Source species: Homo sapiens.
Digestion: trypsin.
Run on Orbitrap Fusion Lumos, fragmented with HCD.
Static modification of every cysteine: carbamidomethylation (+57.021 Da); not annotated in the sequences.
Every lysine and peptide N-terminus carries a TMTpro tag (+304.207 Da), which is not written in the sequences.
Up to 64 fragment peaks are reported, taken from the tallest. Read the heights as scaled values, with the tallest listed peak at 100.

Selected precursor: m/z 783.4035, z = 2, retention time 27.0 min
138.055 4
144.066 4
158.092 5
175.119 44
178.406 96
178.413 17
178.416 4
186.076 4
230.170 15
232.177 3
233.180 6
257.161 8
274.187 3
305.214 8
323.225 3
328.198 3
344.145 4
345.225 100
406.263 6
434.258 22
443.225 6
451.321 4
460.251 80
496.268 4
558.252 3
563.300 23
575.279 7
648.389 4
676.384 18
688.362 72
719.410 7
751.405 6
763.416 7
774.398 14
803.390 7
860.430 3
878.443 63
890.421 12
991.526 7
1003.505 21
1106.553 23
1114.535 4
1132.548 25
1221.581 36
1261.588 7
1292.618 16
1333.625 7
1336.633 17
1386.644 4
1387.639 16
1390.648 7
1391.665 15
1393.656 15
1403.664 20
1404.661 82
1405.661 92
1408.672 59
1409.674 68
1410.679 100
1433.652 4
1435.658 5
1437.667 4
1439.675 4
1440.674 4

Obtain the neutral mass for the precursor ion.
1564.792 Da; that is (m/z − 1.00728) times 2.

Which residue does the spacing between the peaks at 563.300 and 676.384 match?
The gap comes to 113.084. The residue that fits is leucine or isoleucine (L/I), residue mass 113.084.

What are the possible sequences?
EQ[Deamidated]ISDIDDAVR [secure, 99%]

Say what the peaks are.
y1 = 175.12 | y2 = 274.19 | y3 = 345.23 | y4 = 460.25 | y5 = 575.28 | y6 = 688.36 | y7 = 803.39 | y8 = 890.42 | y9 = 1003.51 | y10 = 1132.55 | b1 = 434.26 | b2 = 563.30 | b3 = 676.38 | b4 = 763.42 | b5 = 878.44 | b6 = 991.53 | b7 = 1106.55 | b8 = 1221.58 | b9 = 1292.62 | y1-NH3 = 158.09 | y2-NH3 = 257.16 | y3-NH3 = 328.20 | y4-NH3 = 443.23 | y5-NH3 = 558.25 | y10-H2O = 1114.54 | b5-H2O = 860.43 | a1 = 406.26 | a3 = 648.39 | precursor-H2O(2+) = 774.40 | internal DID = 344.15 | tag ion = 305.21

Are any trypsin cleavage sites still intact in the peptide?
None.